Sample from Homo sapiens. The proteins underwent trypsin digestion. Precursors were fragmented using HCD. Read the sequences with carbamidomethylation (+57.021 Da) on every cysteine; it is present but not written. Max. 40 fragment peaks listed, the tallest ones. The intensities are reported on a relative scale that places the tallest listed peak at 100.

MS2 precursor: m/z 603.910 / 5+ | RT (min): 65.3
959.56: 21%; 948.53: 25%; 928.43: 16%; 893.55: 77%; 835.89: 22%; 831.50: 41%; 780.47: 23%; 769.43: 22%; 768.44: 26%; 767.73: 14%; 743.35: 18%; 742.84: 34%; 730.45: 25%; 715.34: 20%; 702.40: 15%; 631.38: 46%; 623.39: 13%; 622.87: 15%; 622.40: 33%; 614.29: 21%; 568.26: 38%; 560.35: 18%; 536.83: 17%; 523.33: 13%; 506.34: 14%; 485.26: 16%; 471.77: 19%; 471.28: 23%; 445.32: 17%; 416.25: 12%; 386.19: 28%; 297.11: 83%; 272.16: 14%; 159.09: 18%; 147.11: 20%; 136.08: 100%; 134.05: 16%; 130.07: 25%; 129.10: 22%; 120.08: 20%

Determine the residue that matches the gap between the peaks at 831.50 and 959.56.
The spacing of 128.06 matches glutamine (Q), whose residue mass is 128.06.

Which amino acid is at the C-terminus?
K (lysine).

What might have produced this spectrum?
  TFHVETPEEREEWTTAIQTVADGLKK - 99%

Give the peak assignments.
120.08 (imm. F), 129.10 (y1-H2O), 147.11 (y1), 159.09 (imm. W), 272.16 (y5-NH3++), 386.19 (b3), 416.25 (y8++), 445.32 (y4), 471.28 (y9-H2O++), 471.77 (y9-NH3++), 485.26 (b4), 536.83 (y10++), 560.35 (y5), 614.29 (b5), 622.87 (y12++), 631.38 (y6), 715.34 (b6), 730.45 (y7), 742.84 (b12++), 767.73 (y20+++), 831.50 (y8), 835.89 (b13++), 928.43 (b15-NH3++), 959.56 (y9)

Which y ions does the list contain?
y1, y4, y5, y6, y7, y8, y9, y10, y12 and y20.

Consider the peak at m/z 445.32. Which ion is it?
The peak at m/z 445.32 is assigned to y4, which represents the last 4 residues (GLKK), charge 1+.

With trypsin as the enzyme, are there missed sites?
Yes; the enzyme missed 2, after R10 and K25.

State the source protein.
RAC-alpha serine/threonine-protein kinase (AKT1, P31749), residues 87 to 112.